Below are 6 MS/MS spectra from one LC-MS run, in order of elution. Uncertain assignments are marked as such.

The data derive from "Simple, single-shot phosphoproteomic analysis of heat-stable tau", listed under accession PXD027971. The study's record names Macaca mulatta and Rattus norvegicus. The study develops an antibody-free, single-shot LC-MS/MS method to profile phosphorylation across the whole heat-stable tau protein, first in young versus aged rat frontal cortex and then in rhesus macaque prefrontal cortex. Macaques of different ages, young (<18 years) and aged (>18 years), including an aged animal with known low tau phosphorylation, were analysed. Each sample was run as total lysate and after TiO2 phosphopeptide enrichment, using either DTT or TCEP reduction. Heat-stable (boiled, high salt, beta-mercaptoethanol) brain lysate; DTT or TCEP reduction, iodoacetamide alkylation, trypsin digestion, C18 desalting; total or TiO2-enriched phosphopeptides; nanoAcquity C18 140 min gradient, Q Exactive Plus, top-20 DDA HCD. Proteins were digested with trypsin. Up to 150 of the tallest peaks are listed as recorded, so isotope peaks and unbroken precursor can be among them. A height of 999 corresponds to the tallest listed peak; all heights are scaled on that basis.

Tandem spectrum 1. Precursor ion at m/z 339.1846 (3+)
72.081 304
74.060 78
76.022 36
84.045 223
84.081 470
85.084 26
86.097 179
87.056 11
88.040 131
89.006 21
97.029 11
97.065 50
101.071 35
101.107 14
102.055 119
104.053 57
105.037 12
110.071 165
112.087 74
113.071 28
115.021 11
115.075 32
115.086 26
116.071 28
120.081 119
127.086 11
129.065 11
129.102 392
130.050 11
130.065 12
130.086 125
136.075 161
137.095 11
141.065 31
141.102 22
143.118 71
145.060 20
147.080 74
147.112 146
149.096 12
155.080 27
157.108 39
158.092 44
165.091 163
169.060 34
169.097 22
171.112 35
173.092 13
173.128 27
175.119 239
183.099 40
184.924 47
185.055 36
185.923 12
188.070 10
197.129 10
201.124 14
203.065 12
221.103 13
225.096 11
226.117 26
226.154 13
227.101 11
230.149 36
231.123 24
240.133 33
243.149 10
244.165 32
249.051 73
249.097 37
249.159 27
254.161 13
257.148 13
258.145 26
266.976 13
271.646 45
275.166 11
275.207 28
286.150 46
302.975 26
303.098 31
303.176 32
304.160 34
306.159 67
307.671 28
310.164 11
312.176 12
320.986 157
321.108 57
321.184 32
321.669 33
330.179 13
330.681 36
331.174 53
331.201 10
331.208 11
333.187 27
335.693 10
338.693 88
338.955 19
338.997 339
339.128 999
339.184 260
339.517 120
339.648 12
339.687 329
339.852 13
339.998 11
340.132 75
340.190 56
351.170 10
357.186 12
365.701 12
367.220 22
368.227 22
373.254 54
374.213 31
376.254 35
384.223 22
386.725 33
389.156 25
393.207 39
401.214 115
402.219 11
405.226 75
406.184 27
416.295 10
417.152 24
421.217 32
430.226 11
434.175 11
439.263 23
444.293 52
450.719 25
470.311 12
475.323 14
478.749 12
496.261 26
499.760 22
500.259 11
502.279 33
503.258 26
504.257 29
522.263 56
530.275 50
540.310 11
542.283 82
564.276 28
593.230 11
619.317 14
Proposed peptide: RRAEEAQR [0.90]
Bonds covered: 6 of 7
Peak identities: 84.045 (immonium E-H2O) | 101.071 (immonium Q) | 102.055 (immonium E) | 112.087 (immonium R-NH3) | 157.108 (b2++) | 158.092 (y1-NH3+) | 175.119 (y1+) | 257.148 (b4++) | 286.150 (y2-NH3+) | 303.176 (y2+) | 321.669 (b5++) | 339.184 (precursor+++) | 339.517 (precursor+++ 13C) | 339.852 (precursor+++ 13C2) | 357.186 (b6++) | 367.220 (b3-NH3+) | 374.213 (y3+) | 421.217 (b7++) | 430.226 (y7++) | 496.261 (b4-NH3+) | 503.258 (y4+)

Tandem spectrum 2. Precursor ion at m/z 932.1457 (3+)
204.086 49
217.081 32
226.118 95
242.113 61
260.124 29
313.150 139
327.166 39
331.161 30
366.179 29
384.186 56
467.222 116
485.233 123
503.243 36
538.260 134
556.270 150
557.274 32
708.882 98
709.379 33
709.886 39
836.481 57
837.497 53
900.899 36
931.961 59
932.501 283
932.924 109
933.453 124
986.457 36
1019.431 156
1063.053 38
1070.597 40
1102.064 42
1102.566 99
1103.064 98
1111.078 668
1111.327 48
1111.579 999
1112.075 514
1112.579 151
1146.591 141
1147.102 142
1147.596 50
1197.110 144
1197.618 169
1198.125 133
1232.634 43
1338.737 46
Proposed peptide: SATAATAPPAAPAGEGGPPAPPPNLTSNRR [0.60]
Peak identities: 226.118 (internal PAG) | 242.113 (b3-H2O+) | 260.124 (b3+) | 313.150 (b4-H2O+) | 331.161 (b4+) | 384.186 (b5-H2O+) | 485.233 (b6-H2O+) | 503.243 (b6+) | 556.270 (b7-H2O+) | 557.274 (b7-H2O+ 13C) | 708.882 (y13++) | 709.379 (y13++ 13C) | 709.886 (y13++ 13C2) | 1102.064 (y23-H2O++) | 1102.566 (y23-NH3++) | 1103.064 (y23-NH3++ 13C) | 1111.078 (y23++) | 1111.579 (y23++ 13C) | 1112.075 (y23++ 13C2) | 1112.579 (y23++ 13C3) | 1146.591 (y24++) | 1147.102 (y24++ 13C) | 1147.596 (y24++ 13C2) | 1197.110 (y25++) | 1197.618 (y25++ 13C) | 1198.125 (y25++ 13C2) | 1232.634 (y26++)

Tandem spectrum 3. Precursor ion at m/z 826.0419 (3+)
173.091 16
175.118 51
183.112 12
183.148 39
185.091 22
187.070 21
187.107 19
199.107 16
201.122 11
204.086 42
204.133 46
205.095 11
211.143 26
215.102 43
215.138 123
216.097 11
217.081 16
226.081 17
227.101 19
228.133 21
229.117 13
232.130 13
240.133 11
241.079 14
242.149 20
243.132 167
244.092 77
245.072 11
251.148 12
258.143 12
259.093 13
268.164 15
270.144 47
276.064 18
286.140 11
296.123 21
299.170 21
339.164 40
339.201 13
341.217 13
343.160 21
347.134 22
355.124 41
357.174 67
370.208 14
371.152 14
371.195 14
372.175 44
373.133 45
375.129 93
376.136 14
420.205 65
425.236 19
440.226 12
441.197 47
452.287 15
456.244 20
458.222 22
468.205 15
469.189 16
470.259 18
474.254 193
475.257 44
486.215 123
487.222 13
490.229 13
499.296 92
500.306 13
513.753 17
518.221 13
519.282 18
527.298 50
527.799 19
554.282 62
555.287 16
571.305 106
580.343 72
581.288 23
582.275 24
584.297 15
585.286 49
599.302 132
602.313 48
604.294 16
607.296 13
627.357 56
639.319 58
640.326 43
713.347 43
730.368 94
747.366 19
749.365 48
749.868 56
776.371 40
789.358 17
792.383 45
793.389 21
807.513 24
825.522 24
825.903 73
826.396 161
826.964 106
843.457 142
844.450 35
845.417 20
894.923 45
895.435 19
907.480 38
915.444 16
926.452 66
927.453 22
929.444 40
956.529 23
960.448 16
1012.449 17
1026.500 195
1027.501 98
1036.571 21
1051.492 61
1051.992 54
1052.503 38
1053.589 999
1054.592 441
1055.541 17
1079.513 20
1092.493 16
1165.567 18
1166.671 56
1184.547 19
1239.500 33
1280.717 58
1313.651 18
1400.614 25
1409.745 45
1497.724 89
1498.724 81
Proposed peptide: VDC[Carbamidomethyl]PSEGFSPSSSLPHC[Carbamidomethyl]LVSEGK [0.99]
Bonds covered: 11 of 22
Peak identities: 187.107 (a2+) | 204.133 (y2+) | 215.102 (b2+) | 347.134 (a3+) | 375.129 (b3+) | 376.136 (b3+ 13C) | 420.205 (y4+) | 513.753 (y9++) | 519.282 (y5+) | 749.365 (y14++) | 749.868 (y14++ 13C) | 792.383 (y7+) | 793.389 (y7+ 13C) | 894.923 (y17++) | 929.444 (y8+) | 1026.500 (y9+) | 1027.501 (y9+ 13C) | 1051.492 (y20++) | 1051.992 (y20++ 13C) | 1052.503 (y20++ 13C2) | 1313.651 (y12+) | 1497.724 (y14+) | 1498.724 (y14+ 13C)

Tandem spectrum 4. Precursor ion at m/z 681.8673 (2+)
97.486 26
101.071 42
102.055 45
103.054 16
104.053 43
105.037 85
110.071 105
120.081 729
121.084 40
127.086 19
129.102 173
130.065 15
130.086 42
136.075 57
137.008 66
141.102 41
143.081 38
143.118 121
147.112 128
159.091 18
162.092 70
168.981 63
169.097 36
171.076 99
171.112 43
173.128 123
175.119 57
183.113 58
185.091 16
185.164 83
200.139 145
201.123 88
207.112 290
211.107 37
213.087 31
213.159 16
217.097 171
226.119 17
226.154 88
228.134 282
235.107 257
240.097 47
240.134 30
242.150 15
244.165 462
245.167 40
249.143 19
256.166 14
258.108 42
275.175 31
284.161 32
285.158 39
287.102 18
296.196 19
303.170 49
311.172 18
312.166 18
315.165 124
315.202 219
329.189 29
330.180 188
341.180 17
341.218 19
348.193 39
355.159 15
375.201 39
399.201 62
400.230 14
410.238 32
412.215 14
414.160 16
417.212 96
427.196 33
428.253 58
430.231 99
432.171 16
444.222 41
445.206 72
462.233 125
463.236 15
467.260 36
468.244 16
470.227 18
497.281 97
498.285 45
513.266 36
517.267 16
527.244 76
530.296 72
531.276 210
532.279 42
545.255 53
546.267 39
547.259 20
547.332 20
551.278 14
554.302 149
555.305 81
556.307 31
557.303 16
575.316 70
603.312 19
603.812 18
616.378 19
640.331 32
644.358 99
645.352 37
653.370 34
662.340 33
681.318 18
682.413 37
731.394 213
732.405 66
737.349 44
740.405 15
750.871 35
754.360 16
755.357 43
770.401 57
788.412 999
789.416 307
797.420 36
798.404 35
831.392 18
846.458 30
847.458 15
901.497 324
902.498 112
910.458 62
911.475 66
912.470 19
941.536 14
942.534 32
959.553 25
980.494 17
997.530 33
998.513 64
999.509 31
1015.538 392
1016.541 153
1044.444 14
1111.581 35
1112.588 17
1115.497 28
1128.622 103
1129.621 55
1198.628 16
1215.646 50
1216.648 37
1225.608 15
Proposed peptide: FSLNLGSITDAPK [0.99]
Bonds covered: 12 of 12
Peak identities: 120.081 (immonium F) | 121.084 (immonium F 13C) | 129.102 (y1-H2O+) | 130.086 (y1-NH3+) | 141.102 (internal AP-CO) | 143.118 (internal LG-CO) | 147.112 (y1+) | 169.097 (internal AP) | 171.112 (internal LG) | 173.128 (internal SL-CO) | 183.113 (internal SL-H2O) | 200.139 (internal LN-CO) | 201.123 (internal SL) | 207.112 (a2+) | 217.097 (b2-H2O+) | 226.154 (y2-H2O+) | 228.134 (internal LN) | 235.107 (b2+) | 244.165 (y2+) | 245.167 (y2+ 13C) | 315.165 (internal SLN) | 315.202 (y3+) | 330.180 (b3-H2O+) | 341.218 (internal LNL) | 348.193 (b3+) | 412.215 (y4-H2O+) | 430.231 (y4+) | 444.222 (b4-H2O+) | 445.206 (b4-NH3+) | 462.233 (b4+) | 463.236 (b4+ 13C) | 513.266 (y5-H2O+) | 531.276 (y5+) | 532.279 (y5+ 13C) | 557.303 (b5-H2O+) | 575.316 (b5+) | 644.358 (y6+) | 731.394 (y7+) | 770.401 (y8-H2O+) | 788.412 (y8+) | 789.416 (y8+ 13C) | 901.497 (y9+) | 902.498 (y9+ 13C) | 997.530 (y10-H2O+) | 998.513 (y10-NH3+) | 999.509 (y10-NH3+ 13C) | 1015.538 (y10+) | 1016.541 (y10+ 13C) | 1128.622 (y11+) | 1129.621 (y11+ 13C) | 1215.646 (y12+) | 1216.648 (y12+ 13C)

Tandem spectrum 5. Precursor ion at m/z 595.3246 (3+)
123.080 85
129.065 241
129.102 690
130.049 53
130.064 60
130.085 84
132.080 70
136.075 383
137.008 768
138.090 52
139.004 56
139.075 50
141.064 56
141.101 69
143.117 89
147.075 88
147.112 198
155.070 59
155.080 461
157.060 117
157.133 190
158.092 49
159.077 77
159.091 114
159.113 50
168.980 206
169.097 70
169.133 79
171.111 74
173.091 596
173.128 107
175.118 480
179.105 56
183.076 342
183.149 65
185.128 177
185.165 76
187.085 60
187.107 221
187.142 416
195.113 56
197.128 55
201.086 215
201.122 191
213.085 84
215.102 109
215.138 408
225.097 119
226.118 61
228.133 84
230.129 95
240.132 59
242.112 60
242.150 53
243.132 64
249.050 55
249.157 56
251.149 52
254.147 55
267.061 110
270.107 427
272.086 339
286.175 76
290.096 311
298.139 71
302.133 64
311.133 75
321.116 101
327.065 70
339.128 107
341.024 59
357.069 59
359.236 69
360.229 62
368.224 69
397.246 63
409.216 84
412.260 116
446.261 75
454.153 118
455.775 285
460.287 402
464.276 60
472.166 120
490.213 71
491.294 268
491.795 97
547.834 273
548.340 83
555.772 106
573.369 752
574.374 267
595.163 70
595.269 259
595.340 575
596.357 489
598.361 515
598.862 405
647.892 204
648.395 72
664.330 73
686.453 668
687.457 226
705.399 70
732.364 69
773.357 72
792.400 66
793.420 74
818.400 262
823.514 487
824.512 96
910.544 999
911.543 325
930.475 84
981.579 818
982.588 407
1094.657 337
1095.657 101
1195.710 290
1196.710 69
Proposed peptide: EASSDVTLASHILTALR [0.99]
Bonds covered: 13 of 16
Peak identities: 141.064 (internal AS-H2O) | 157.133 (internal LA-CO) | 158.092 (y1-NH3+) | 159.077 (internal AS) | 173.091 (a2+) | 173.128 (internal VT-CO) | 175.118 (y1+) | 183.076 (b2-H2O+) | 185.128 (internal LA) | 187.107 (internal DV-CO) | 187.142 (internal TL-CO) | 197.128 (internal TL-H2O) | 201.086 (b2+) | 201.122 (internal VT) | 215.102 (internal DV) | 215.138 (internal TL) | 225.097 (internal SH) | 251.149 (internal HI) | 270.107 (b3-H2O+) | 272.086 (internal SSD-H2O) | 286.175 (internal TLA) | 290.096 (internal SSD) | 302.133 (internal SDV) | 359.236 (y3+) | 409.216 (internal LASH) | 412.260 (y7++) | 455.775 (y8++) | 460.287 (y4+) | 472.166 (b5-H2O+) | 491.294 (y9++) | 491.795 (y9++ 13C) | 547.834 (y10++) | 548.340 (y10++ 13C) | 573.369 (y5+) | 574.374 (y5+ 13C) | 598.361 (y11++) | 598.862 (y11++ 13C) | 647.892 (y12++) | 648.395 (y12++ 13C) | 686.453 (y6+) | 687.457 (y6+ 13C) | 705.399 (y13++) | 823.514 (y7+) | 824.512 (y7+ 13C) | 910.544 (y8+) | 911.543 (y8+ 13C) | 981.579 (y9+) | 982.588 (y9+ 13C) | 1094.657 (y10+) | 1095.657 (y10+ 13C) | 1195.710 (y11+) | 1196.710 (y11+ 13C)

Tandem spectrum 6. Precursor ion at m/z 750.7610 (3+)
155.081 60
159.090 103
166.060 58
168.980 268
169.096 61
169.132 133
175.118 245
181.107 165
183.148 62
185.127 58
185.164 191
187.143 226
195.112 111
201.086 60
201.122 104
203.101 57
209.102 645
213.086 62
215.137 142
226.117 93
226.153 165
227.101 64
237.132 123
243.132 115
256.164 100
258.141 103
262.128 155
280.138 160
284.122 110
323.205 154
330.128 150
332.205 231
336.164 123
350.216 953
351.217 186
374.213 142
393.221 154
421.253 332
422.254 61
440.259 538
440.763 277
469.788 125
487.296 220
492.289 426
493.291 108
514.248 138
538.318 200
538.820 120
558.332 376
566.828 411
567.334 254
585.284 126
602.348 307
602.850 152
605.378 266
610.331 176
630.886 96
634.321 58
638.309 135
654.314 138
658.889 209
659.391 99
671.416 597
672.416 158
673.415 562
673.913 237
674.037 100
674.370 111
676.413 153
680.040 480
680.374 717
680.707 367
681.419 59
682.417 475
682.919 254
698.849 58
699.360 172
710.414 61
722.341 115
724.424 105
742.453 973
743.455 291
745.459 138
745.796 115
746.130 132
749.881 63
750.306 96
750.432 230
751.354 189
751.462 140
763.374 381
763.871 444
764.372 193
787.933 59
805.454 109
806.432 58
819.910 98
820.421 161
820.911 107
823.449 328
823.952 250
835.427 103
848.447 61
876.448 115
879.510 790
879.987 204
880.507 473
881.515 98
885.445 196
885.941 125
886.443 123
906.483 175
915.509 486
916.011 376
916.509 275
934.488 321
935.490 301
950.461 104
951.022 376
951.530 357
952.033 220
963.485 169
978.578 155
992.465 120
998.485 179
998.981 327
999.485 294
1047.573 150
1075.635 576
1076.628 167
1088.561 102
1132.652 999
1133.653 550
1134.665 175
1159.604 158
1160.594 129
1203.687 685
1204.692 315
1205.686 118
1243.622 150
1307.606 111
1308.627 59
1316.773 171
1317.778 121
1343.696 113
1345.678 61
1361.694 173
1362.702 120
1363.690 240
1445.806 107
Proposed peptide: LVHAALAEELAGPVHALAIQAR [0.99]
Bonds covered: 19 of 21; Taxon: Macaca mulatta
Peak identities: 155.081 (internal GP) | 175.118 (y1+) | 181.107 (internal HA-CO) | 185.127 (internal AL) | 185.164 (a2+) | 201.086 (internal AE) | 209.102 (internal HA) | 215.137 (internal EL-CO) | 226.117 (internal AGP) | 237.132 (internal VH) | 243.132 (internal EL) | 256.164 (internal AAL) | 280.138 (internal HAA) | 330.128 (internal AEE) | 332.205 (b3-H2O+) | 350.216 (b3+) | 351.217 (b3+ 13C) | 374.213 (y3+) | 393.221 (internal HAAL) | 421.253 (b4+) | 422.254 (b4+ 13C) | 440.259 (y8++) | 440.763 (y8++ 13C) | 487.296 (y4+) | 492.289 (b5+) | 493.291 (b5+ 13C) | 538.318 (y10++) | 538.820 (y10++ 13C) | 558.332 (y5+) | 566.828 (y11++) | 567.334 (y11++ 13C) | 602.348 (y12++) | 602.850 (y12++ 13C) | 605.378 (b6+) | 658.889 (y13++) | 659.391 (y13++ 13C) | 671.416 (y6+) | 672.416 (y6+ 13C) | 676.413 (b7+) | 680.040 (y20+++) | 680.374 (y20+++ 13C) | 680.707 (y20+++ 13C2) | 742.453 (y7+) | 743.455 (y7+ 13C) | 787.933 (y15++) | 805.454 (b8+) | 823.449 (y16++) | 823.952 (y16++ 13C) | 879.510 (y8+) | 879.987 (y17++) | 880.507 (y8+ 13C) | 881.515 (y8+ 13C2) | 915.509 (y18++) | 916.011 (y18++ 13C) | 916.509 (y18++ 13C2) | 934.488 (b9+) | 935.490 (b9+ 13C) | 951.022 (y19++) | 951.530 (y19++ 13C) | 952.033 (y19++ 13C2) | 978.578 (y9+) | 1047.573 (b10+) | 1075.635 (y10+) | 1132.652 (y11+) | 1133.653 (y11+ 13C) | 1134.665 (y11+ 13C2) | 1203.687 (y12+) | 1204.692 (y12+ 13C) | 1205.686 (y12+ 13C2) | 1316.773 (y13+) | 1317.778 (y13+ 13C) | 1445.806 (y14+)